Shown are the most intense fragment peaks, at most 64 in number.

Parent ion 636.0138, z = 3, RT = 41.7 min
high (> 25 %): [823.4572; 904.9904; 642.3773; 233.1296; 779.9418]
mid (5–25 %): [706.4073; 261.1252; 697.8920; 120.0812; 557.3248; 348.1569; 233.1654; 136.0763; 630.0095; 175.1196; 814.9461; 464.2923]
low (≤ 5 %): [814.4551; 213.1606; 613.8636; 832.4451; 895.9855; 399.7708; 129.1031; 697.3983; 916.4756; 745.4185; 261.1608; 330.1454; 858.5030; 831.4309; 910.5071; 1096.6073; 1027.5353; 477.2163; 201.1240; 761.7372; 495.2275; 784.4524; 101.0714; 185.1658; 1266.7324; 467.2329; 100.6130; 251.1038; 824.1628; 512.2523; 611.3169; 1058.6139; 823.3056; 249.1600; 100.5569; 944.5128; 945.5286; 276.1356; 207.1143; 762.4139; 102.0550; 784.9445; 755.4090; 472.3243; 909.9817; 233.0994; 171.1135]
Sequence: PYSFQGLGEEGLRILAR, probability 0.99
Modifications: none
Formula: C86H136N24O25
Precursor mass error: +4.6 ppm
Cleavages seen: 11 of 16
Observed mass: 1905.020 Da
Residues whose order the peaks leave open: G8-E9, G11-R13, I14-A16
What each peak is: 101.07 [imm. Q], 102.06 [imm. E], 120.08 [imm. F], 136.08 [imm. Y], 171.11 [internal GL], 175.12 [y1], 233.13 [a2], 251.10 [internal YS], 261.13 [b2], 276.14 [internal FQ], 330.15 [b3-H2O], 348.16 [b3], 399.77 [y7²⁺], 464.29 [y8²⁺], 467.23 [a4], 472.32 [y4], 477.22 [b4-H2O], 495.23 [b4], 557.32 [y10²⁺], 613.86 [y11²⁺], 630.01 [parent-H2O³⁺], 642.38 [y12²⁺], 697.40 [y13-H2O²⁺], 697.89 [y13-NH3²⁺], 706.41 [y13²⁺], 779.94 [y14²⁺], 814.46 [y15-H2O²⁺], 814.95 [y15-NH3²⁺], 823.46 [y15²⁺], 895.99 [y16-H2O²⁺], 904.99 [y16²⁺], 1096.61 [y10-NH3], 1266.73 [y12-NH3]

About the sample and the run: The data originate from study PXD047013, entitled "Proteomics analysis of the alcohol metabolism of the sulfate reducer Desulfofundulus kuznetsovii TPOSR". The biological source of the sample is Desulfofundulus sp. TPOSR. Experimental condition: strain: TPOSR (DSM 110707); genome: GCF_011393055.1; material: cells; treatment: lactate (20 mM) as electron donor; time: mid-exponential phase. Proteolytic enzyme: trypsin. Fragmentation: HCD; instrument: Orbitrap Exploris 480.